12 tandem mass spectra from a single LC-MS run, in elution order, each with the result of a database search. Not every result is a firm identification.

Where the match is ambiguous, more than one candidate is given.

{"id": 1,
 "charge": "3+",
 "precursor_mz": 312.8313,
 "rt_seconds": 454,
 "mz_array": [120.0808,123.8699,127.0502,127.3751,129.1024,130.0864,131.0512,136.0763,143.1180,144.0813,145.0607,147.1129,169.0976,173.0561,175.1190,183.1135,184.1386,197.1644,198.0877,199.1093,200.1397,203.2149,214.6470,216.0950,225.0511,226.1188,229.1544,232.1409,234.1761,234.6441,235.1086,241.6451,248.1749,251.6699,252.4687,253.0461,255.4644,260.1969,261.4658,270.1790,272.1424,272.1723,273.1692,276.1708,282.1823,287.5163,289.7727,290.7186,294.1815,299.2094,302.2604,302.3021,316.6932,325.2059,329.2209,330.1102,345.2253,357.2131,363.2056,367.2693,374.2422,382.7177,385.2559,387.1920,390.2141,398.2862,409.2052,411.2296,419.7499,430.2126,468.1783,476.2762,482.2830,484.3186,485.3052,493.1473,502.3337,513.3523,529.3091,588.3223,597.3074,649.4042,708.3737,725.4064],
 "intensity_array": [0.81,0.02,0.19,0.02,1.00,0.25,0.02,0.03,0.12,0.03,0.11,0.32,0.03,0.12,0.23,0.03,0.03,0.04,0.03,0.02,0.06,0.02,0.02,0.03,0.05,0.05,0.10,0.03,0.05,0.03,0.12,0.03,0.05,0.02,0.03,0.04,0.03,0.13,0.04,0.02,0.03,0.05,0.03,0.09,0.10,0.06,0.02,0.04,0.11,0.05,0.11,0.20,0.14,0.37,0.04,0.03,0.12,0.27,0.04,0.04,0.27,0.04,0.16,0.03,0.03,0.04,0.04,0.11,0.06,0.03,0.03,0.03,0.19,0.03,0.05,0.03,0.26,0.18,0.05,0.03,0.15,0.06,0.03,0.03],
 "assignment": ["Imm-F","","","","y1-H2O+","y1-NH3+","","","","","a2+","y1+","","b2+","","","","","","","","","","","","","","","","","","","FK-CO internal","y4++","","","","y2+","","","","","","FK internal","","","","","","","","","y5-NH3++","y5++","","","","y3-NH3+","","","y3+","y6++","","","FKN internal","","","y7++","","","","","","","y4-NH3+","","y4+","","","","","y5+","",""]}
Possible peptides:
#1 DGDFKNLK 0.99
Elemental formula: C41H65N11O14; Cleavages seen: 7 of 7; Protein match: Decorin (DCN, P07585); Protein positions: 98-105; Species: Homo sapiens; Stretches of unproven order: none

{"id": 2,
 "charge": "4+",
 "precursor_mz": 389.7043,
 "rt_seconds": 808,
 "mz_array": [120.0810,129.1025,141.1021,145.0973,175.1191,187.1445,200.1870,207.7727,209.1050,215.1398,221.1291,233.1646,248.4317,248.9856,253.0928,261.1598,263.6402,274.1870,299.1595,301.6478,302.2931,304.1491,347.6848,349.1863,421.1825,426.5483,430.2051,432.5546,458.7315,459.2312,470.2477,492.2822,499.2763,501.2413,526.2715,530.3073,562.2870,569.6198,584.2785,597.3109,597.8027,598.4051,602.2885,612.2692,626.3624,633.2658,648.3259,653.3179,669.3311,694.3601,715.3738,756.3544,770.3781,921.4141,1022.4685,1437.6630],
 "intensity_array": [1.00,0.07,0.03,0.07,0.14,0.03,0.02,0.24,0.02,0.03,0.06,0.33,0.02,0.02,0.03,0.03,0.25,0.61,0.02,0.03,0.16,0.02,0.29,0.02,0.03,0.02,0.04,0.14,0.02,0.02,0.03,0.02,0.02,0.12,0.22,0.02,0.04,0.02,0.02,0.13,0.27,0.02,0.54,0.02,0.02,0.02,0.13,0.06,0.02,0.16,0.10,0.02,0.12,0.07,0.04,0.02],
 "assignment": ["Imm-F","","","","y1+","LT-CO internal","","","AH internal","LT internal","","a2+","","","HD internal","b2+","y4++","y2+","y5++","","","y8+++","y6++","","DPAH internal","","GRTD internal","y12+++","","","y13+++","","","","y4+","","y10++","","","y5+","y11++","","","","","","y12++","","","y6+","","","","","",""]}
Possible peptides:
#1 FLTAGRTDPAHDVR 0.99
Elemental formula: C67H106N22O21; Cleavages seen: 10 of 13; Protein match: Collagen alpha-1(VI) chain (COL6A1, P12109); Protein positions: 859-872; Species: Homo sapiens; Stretches of unproven order: G5-R6, T7-D8, H11-D12

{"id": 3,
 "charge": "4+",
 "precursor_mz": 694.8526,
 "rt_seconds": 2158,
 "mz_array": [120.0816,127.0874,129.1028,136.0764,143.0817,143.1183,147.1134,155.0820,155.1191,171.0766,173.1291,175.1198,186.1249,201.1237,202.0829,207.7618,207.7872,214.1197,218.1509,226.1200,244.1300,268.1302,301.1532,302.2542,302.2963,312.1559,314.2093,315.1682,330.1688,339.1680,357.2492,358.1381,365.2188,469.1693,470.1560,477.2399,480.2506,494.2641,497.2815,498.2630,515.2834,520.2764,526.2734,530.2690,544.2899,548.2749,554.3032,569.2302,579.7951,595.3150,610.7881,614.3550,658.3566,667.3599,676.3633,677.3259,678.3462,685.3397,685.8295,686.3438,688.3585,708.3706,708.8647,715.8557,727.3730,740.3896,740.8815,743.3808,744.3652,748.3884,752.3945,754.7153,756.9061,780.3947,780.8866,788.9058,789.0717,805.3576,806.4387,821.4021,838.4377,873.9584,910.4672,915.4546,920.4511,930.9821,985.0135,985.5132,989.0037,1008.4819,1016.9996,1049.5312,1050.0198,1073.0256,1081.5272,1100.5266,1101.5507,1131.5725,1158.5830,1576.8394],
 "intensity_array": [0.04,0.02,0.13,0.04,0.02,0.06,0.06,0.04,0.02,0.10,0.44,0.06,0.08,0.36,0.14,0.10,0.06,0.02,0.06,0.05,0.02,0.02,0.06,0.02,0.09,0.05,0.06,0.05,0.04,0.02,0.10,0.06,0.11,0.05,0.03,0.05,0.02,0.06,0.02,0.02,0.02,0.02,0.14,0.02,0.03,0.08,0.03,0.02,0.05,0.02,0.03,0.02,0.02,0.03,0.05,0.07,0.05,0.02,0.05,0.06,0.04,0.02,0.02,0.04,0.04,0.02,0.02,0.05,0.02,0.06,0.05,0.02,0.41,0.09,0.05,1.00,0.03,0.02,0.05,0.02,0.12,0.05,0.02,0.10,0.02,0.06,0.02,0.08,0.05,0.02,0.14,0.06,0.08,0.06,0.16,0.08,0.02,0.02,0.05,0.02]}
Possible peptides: unassigned

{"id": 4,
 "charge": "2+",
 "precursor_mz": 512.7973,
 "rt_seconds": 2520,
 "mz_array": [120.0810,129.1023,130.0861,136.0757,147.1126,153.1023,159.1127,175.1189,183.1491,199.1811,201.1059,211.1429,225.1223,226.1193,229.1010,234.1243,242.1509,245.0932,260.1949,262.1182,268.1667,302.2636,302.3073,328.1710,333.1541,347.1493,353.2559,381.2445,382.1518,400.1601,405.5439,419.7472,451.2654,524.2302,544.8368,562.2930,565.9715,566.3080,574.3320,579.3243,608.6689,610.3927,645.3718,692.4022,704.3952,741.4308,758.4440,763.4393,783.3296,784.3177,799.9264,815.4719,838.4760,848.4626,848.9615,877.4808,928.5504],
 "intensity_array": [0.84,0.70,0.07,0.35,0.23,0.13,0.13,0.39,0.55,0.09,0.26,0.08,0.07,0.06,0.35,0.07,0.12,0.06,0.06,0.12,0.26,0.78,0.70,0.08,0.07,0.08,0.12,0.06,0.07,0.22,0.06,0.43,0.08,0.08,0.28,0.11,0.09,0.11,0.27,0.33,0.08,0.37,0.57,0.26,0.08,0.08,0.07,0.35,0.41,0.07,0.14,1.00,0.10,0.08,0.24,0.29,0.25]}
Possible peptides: no reliable match

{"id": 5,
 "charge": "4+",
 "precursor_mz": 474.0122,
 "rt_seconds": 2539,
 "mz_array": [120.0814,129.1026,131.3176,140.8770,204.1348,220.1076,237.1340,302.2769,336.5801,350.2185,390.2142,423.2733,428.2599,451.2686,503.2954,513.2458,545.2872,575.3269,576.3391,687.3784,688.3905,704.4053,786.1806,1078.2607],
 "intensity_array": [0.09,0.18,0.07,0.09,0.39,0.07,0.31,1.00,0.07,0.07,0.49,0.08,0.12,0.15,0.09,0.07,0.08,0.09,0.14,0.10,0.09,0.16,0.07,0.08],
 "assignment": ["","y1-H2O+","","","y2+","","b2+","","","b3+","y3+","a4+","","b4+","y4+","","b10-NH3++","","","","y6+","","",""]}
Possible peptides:
#1 VHLTPEEKTAVNALWGK 0.90
Elemental formula: C86H137N23O25; Cleavages seen: 7 of 16; Protein match: Hemoglobin subunit delta (HBD, P02042); Protein positions: 2-18; Species: Homo sapiens; Stretches of unproven order: V1-H2, P5-V11, N12-A13, G16-K17

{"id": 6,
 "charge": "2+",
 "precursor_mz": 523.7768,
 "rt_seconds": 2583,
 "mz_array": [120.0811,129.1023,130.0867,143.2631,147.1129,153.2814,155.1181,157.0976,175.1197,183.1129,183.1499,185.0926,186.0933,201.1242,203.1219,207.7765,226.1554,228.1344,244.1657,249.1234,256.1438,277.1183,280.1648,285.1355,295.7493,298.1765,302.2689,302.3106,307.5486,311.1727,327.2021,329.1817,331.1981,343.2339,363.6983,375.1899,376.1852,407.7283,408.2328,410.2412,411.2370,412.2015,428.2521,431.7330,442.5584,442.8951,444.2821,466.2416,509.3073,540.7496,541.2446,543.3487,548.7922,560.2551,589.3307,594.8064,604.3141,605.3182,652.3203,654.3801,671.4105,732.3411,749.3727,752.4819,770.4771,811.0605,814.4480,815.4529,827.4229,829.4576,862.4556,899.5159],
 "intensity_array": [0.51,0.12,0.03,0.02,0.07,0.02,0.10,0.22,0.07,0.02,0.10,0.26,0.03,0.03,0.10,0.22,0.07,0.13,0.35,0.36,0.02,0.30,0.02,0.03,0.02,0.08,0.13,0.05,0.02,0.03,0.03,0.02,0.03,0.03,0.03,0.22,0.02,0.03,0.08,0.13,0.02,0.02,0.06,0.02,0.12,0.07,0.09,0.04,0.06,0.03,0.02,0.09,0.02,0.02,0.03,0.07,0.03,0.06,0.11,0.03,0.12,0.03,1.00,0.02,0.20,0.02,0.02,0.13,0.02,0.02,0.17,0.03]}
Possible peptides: not identified

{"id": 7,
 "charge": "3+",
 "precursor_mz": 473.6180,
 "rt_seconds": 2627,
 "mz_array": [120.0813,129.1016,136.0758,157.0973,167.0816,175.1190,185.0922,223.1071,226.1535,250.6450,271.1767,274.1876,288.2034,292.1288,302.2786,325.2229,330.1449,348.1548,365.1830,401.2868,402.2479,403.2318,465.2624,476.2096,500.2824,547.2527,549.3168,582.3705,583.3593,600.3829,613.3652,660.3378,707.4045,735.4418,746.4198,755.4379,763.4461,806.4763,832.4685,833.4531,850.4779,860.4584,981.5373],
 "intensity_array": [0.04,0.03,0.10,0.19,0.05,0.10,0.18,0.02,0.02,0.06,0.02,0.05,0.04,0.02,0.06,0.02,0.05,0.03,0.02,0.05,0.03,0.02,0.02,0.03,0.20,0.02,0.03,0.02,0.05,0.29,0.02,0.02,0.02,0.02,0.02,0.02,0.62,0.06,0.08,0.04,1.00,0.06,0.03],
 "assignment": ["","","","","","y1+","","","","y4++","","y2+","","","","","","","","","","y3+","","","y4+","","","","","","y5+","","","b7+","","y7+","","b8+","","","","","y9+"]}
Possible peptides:
#1 LPKVPEAALPEVR 0.99
Elemental formula: C65H111N17O18; Cleavages seen: 8 of 12; Protein match: Periaxin (PRX, Q9BXM0); Protein positions: 452-464; Species: Homo sapiens; Stretches of unproven order: L1-V4, P5-E6

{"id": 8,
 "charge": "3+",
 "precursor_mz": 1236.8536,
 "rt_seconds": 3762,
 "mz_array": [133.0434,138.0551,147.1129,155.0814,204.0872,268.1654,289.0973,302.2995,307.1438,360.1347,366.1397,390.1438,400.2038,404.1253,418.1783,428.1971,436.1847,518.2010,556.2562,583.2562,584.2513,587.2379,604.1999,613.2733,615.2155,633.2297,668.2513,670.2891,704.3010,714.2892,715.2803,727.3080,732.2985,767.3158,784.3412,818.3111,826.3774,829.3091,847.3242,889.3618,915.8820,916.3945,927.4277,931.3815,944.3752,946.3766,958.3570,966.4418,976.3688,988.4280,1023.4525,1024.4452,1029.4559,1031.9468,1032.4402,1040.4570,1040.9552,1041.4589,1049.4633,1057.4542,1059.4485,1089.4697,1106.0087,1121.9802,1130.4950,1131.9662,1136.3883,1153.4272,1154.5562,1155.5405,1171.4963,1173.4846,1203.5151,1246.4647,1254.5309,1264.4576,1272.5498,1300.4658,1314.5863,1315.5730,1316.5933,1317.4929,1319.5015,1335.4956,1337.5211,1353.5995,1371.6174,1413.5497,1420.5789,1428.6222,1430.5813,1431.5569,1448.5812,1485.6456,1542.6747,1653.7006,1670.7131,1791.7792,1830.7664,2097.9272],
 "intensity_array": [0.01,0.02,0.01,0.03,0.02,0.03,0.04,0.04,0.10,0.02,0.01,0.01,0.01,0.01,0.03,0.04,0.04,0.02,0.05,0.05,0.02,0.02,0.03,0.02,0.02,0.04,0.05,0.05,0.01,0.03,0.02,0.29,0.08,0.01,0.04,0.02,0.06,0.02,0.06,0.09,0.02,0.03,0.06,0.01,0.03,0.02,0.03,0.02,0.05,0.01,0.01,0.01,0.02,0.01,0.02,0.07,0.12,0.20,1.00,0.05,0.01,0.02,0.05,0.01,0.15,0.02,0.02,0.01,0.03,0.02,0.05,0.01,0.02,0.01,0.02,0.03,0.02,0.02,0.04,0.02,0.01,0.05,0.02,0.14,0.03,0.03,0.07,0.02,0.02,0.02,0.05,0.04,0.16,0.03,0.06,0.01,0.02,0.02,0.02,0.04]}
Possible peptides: no peptide assigned

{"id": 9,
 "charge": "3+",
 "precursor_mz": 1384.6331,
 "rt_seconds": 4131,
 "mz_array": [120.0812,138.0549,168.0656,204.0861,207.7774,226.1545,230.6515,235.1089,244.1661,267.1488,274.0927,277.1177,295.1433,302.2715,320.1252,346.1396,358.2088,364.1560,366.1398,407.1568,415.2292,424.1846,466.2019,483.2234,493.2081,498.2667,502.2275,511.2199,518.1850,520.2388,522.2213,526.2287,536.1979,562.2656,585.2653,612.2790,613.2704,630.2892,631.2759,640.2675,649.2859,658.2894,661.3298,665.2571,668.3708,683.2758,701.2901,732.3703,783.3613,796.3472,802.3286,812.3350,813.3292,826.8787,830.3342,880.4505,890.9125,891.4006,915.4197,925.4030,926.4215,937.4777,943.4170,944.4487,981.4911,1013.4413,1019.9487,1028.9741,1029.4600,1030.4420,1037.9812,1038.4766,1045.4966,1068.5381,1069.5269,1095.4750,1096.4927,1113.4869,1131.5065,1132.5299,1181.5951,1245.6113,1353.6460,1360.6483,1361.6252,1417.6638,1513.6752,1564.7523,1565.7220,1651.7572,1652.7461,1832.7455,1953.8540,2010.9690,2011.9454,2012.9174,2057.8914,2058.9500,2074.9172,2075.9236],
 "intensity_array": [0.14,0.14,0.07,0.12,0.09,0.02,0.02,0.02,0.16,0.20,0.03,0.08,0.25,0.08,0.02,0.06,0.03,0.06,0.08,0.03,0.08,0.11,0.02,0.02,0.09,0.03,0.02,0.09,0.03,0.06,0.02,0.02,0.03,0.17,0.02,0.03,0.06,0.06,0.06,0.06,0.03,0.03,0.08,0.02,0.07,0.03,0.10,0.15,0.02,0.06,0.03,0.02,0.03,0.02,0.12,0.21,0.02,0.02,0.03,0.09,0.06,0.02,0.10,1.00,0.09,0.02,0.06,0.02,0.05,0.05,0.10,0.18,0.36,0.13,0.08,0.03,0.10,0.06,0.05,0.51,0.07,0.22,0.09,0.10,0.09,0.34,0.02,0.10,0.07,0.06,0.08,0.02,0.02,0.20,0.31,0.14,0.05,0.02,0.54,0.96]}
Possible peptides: unknown

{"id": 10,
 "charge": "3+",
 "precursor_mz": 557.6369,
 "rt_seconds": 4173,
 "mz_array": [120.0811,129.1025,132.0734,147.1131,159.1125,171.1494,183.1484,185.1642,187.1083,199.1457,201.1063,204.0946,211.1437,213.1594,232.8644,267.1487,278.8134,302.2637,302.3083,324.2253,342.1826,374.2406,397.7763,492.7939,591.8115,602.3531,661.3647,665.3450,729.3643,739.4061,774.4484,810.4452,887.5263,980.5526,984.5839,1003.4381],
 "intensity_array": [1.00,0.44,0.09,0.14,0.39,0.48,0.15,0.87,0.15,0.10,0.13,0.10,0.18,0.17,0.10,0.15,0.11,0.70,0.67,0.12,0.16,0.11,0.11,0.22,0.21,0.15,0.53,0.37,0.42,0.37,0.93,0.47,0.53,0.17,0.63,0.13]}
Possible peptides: no peptide assigned

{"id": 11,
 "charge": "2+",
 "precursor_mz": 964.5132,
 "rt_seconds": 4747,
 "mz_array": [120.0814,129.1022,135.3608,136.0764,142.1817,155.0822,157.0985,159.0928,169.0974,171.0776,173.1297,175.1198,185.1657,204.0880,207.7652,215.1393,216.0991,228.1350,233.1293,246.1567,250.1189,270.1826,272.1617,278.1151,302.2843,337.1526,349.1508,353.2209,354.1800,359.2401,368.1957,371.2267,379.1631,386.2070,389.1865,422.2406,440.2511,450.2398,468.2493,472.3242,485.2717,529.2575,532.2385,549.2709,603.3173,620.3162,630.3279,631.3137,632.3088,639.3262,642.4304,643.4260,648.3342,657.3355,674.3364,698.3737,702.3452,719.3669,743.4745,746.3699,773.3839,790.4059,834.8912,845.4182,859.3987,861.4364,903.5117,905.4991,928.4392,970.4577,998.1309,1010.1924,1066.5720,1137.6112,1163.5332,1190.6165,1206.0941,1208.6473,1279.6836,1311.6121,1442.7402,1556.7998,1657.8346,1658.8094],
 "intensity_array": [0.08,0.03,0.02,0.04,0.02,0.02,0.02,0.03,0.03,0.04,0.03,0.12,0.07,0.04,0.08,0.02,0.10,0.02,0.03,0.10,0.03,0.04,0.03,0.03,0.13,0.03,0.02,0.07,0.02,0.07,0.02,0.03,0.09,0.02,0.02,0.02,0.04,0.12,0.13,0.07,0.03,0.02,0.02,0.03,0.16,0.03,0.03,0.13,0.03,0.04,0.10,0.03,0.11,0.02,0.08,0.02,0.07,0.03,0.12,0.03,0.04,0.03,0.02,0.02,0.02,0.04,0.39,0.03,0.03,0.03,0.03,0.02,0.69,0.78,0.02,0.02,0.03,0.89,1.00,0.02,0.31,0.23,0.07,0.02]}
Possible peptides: no peptide assigned
Some peaks fit a peptide that may have been co-isolated: VGLTNYAAAYC[+57.0215]TGLLLAR (2+, m/z 964.01): b2+ 157.0985, y1+ 175.1198, y2+ 246.1567, b3+ 270.1826, y3+ 359.2401, b4+ 371.2267, y4+ 472.3242, b5+ 485.2717, y6+ 642.4304, b6+ 648.3342, y7+ 743.4745, b8+ 790.4059, y8+ 903.5117, y9+ 1066.5720, y10+ 1137.6112, y11+ 1208.6473, y12+ 1279.6836, y13+ 1442.7402, y15+ 1657.8346

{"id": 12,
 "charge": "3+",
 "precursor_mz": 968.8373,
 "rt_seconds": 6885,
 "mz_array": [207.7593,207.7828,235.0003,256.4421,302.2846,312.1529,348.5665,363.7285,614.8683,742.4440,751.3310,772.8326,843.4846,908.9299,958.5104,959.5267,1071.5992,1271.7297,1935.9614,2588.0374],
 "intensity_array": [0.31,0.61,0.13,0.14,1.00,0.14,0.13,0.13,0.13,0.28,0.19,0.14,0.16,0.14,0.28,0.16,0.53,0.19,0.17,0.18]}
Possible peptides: unassigned

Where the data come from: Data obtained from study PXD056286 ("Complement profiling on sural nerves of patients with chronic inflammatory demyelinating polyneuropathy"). Biological source: Homo sapiens. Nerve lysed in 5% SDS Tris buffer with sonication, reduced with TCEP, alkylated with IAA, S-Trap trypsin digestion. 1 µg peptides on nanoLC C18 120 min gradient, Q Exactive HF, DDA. Sample details: material: sural nerve. Proteins were proteolysed with trypsin. Instrument: Q Exactive HF, HCD.